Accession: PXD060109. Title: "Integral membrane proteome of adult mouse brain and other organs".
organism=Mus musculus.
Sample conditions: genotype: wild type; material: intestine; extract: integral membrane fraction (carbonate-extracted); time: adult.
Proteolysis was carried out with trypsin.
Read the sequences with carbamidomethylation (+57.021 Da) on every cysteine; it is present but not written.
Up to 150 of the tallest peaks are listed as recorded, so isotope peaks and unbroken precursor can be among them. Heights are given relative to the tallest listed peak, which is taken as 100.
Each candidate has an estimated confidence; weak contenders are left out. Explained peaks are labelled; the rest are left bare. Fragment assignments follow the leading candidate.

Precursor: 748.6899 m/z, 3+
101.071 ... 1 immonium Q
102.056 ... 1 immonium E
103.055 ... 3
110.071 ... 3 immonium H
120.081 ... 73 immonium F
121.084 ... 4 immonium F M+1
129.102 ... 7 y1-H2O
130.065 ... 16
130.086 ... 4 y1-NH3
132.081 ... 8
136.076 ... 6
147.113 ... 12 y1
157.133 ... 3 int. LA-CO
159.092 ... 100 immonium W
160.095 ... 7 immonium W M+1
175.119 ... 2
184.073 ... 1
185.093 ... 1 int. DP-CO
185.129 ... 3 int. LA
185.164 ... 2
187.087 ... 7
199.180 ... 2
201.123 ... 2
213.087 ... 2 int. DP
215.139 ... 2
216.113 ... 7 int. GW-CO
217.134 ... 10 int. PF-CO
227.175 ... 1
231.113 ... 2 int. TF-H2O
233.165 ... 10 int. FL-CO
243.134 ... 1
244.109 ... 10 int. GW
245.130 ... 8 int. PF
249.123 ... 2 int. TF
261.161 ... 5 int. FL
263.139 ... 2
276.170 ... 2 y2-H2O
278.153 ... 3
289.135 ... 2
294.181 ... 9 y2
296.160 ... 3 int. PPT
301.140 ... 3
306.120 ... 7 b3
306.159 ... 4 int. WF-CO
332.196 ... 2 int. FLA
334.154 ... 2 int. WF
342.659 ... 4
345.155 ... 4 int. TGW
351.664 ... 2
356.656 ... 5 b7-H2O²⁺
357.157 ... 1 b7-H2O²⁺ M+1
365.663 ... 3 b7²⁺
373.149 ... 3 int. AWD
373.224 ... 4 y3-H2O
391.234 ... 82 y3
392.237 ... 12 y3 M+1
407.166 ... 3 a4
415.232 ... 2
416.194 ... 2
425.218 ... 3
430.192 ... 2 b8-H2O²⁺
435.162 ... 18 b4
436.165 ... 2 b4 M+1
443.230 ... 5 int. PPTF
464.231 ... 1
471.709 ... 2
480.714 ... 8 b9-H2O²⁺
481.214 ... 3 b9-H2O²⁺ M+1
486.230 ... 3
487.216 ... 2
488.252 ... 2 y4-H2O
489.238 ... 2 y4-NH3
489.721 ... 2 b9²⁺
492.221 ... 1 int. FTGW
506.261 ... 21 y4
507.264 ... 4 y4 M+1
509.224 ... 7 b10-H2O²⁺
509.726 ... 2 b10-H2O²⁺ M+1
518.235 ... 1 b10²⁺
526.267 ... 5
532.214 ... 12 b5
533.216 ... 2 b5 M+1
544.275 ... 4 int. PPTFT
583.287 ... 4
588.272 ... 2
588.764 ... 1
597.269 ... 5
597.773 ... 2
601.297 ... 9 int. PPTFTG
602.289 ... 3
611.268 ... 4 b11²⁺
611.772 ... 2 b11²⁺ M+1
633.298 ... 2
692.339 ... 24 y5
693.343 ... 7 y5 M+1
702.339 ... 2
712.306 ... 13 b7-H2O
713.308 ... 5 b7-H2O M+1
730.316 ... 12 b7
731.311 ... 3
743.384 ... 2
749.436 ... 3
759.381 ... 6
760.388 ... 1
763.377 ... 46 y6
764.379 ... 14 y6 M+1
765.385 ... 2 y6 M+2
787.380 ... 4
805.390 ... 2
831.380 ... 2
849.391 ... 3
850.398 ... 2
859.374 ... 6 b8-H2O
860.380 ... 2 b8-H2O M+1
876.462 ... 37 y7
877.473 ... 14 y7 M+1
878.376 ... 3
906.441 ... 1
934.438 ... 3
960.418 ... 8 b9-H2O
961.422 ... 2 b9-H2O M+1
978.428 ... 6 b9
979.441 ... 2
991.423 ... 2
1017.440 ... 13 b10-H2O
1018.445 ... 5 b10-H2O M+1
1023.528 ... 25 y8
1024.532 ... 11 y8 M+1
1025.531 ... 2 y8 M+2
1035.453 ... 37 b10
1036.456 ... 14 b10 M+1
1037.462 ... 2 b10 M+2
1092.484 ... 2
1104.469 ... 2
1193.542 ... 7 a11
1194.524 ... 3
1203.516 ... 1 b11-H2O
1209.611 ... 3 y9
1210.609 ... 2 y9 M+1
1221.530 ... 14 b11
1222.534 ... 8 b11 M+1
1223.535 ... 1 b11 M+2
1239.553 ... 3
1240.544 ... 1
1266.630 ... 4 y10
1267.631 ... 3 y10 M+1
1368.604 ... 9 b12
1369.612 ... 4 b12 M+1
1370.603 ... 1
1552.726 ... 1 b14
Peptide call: [-17.0265]-QGHEPPTFTGWFLAWDPFK
Match confidence: secure
Also possible: none found
Mods: cyclisation to pyroglutamate on the N-terminus | Molecular formula: C111H142N24O27 | Monoisotopic mass: 2243.0476 Da | Precursor mass error: +0.1 ppm | Bond coverage: 14 of 18 | Protein's organism: Mus musculus | Measured neutral mass: 2243.048 Da | Order not shown by the fragments: Q1-H3, P6-T7, F8-T9